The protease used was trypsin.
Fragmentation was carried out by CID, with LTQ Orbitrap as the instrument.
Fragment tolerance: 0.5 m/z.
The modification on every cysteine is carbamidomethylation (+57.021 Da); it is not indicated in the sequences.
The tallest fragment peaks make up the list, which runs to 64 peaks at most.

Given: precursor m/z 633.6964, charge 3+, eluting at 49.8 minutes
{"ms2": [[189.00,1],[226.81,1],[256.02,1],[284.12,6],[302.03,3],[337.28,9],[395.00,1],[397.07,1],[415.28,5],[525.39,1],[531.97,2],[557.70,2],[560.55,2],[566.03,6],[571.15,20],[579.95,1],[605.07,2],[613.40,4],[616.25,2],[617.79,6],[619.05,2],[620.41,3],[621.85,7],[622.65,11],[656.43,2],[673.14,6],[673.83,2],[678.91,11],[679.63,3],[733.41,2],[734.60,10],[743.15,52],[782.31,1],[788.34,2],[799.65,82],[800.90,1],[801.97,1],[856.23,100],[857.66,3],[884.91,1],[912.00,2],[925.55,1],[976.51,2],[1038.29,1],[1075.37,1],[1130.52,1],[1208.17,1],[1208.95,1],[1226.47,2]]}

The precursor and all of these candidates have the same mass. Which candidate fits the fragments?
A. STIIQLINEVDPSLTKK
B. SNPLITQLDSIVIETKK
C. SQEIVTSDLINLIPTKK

Answer: A

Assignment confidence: 0.99
Labelled peaks: b3-H2O = 284.12; b3 = 302.03; y6++ = 337.28; b4 = 415.28; y10++ = 566.03; y15+++ = 571.15; y11-H2O++ = 613.40; y11++ = 622.65; y12++ = 678.91; y13++ = 743.15; y7 = 788.34; y14++ = 799.65; y15++ = 856.23; y10 = 1130.52; b11 = 1226.47